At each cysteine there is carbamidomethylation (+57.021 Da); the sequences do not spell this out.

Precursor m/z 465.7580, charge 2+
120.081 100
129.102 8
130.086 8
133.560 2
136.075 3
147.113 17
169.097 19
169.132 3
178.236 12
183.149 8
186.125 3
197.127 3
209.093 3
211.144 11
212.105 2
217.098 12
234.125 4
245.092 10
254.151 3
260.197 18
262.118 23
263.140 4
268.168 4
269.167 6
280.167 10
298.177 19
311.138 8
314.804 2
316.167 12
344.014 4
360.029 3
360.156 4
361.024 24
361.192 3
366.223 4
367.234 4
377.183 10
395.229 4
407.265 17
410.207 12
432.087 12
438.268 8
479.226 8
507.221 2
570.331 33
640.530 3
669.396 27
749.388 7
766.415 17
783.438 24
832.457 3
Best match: FNVYFLK (prob. 0.99)
Modified residues: none
Precursor mass error: +0.4 ppm
Share of listed intensity explained: 61%
Measured neutral mass: 929.501 Da
Fragment matches: imm. F 120.081; y1-H2O 129.102; y1-NH3 130.086; imm. Y 136.075; y1 147.113; a2 234.125; b2-NH3 245.092; y2 260.197; b2 262.118; VY internal 263.140; YF internal 311.138; b3 361.192; NVY internal 377.183; y3 407.265; VYF internal 410.207; b4-NH3 507.221; y4 570.331; y5 669.396; y6-NH3 766.415; y6 783.438

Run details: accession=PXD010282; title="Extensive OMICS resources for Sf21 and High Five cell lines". Species listed for the study: Spodoptera frugiperda and Trichoplusia ni. Conditions of this sample: strain: High Five; material: cells; extract: tryptic peptides, high pH reversed-phase prefractionated; method: MaxQuant Andromeda peak list, HCD FTMS. The digestion used trypsin. Multiply charged fragments may be listed at their singly charged m/z, since the data were charge-deconvoluted.